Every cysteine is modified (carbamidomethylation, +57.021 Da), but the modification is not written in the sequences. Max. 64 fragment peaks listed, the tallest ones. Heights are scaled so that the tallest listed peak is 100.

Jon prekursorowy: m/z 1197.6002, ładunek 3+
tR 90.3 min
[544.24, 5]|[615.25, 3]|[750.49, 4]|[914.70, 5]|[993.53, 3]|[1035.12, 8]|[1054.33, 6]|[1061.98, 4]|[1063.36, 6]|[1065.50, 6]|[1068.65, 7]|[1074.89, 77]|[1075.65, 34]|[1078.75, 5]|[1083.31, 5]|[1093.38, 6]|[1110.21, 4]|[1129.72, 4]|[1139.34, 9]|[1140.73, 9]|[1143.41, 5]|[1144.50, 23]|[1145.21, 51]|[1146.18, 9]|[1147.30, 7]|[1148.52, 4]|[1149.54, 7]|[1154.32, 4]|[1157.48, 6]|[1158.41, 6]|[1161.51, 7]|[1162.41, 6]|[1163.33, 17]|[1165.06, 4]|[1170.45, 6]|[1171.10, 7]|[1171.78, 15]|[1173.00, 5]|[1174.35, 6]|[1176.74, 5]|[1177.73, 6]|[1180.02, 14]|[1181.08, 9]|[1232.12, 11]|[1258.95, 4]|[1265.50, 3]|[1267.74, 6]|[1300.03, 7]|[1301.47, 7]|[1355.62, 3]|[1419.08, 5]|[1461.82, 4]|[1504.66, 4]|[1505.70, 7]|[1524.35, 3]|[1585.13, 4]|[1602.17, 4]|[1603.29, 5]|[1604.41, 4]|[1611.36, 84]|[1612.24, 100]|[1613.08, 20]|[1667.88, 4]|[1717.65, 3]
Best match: GTPIPDSSSTLASGEFTGVKELDDISQEIAQLQR as its M+1 isotope
Confidence in the match: long shot
Precursor neutral mass: 3589.779 Da (M+1 peak)
Assignments:
1611.36,y30++
1074.89,y30+++
1144.50,y32+++
1180.02,y21-H2O++ or y21-NH3++
1232.12,y22++
1267.74,y23++
544.24,y4
1461.82,y27++
1667.88,y31++
615.25,y5

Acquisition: The peptides come from proteins digested with trypsin. Fragmentation | CID. Fragments were measured at unit resolution, so match them within 0.5 m/z.